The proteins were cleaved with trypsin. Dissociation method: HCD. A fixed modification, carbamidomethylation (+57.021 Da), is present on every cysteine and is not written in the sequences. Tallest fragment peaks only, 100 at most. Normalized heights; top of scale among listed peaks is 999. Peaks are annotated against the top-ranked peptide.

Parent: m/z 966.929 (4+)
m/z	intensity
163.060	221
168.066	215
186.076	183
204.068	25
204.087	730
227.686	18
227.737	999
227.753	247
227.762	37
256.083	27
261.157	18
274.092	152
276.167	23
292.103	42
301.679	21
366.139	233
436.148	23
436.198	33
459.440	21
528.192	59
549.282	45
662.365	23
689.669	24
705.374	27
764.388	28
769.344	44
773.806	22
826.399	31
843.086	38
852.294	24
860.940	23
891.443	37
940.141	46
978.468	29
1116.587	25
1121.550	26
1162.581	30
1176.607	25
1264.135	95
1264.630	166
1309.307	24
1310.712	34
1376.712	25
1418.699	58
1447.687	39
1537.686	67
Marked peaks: 168.066 HexNAc-2H2O oxonium; 186.076 HexNAc-H2O oxonium; 204.087 HexNAc oxonium; 276.167 y2; 366.139 HexHexNAc oxonium; 528.192 Hex2HexNAc oxonium; 705.374 y6; 764.388 b7; 843.086 Y1 3+; 891.443 y8; 978.468 y9; 1162.581 Y0 2+; 1264.135 Y1 2+; 1264.630 Y1 2+ isotope; 1447.687 y14
Top hit: ITAPAYFILGGNQSGEGCVITR plus an N-glycan near 1541 Da; its composition is open
Confidence: fairly confident, 90%
Observed mass: 3863.687 Da